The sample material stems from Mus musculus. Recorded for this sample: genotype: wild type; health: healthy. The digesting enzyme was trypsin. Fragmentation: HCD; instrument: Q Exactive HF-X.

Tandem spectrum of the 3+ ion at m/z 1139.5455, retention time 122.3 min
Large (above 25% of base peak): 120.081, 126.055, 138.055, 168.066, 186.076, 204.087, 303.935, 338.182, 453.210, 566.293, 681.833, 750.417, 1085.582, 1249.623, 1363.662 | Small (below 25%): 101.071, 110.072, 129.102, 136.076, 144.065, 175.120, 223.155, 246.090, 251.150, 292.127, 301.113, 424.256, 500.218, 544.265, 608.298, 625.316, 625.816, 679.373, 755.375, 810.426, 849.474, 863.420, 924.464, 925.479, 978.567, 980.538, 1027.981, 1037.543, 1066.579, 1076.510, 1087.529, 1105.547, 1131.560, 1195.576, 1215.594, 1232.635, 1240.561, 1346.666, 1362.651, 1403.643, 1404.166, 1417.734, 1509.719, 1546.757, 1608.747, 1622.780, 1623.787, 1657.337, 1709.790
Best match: HILANFNNYQFFIGENMNPDGMVALLDYR
Probability: 0.99
Chemical formula: C155H226N40O44S2
Calculated monoisotopic mass: 3415.6118 Da
Mass error: +0.8 ppm
Explained intensity: 58%
Bonds covered: 20 of 28
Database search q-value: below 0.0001
Protein: Translationally-controlled tumor protein (Tpt1, P63028)
Position in protein: 124-152
Taxon: Mus musculus
Residues whose order the peaks leave open: H1-I2, L3-N7, G14-E15, N16-M17, P19-D20
Assigned peaks:
101.071,Imm-Q
110.072,Imm-H
120.081,Imm-F
136.076,Imm-Y
175.120,y1
223.155,a2
246.090,int. NM
251.150,b2
292.127,int. YQ
301.113,int. GEN
338.182,y2
453.210,y3
500.218,int. PDGMV
544.265,b9++
566.293,y4
608.298,b10++
625.316,y11++
625.816,y11++ isotope
679.373,y5
681.833,b11++
750.417,y6
755.375,b12++
810.426,b7
849.474,y7
924.464,b8
980.538,y8
1027.981,y18++
1037.543,y9
1087.529,b9
1215.594,b10
1249.623,y11
1346.666,y12-NH3
1362.651,b11
1363.662,y12
1509.719,b12
1608.747,y14
1622.780,b13
1623.787,b13 isotope